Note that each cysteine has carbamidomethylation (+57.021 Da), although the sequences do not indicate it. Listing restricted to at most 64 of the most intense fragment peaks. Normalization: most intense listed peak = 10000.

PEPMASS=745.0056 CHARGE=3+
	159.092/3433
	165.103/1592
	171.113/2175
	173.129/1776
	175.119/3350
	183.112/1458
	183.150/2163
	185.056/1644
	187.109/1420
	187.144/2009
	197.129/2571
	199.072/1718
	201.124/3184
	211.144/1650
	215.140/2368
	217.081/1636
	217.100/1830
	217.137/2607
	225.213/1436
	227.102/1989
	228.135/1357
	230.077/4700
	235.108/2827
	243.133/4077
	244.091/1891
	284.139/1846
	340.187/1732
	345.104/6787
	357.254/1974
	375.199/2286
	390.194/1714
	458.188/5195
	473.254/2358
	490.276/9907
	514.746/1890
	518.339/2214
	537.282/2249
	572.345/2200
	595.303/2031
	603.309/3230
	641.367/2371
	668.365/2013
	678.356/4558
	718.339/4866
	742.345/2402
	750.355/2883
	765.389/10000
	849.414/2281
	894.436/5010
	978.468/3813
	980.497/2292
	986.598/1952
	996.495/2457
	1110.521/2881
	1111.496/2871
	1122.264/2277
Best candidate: NDDLIEEFFDTESSTPFAR (confidence 99%)
Mods: none
Calculated mass: 2231.9859 Da
Precursor mass error: +4.1 ppm
Bonds covered: 8 of 18
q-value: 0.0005
Neutral mass: 2231.995 Da
Explained peaks: {"175.12": "y1", "490.28": "y4", "678.36": "y6", "765.39": "y7", "894.44": "y8", "230.08": "b2", "345.10": "b3", "458.19": "b4", "473.25": "y4-NH3"}

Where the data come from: Proteins were digested with trypsin. Method used for fragmentation: HCD.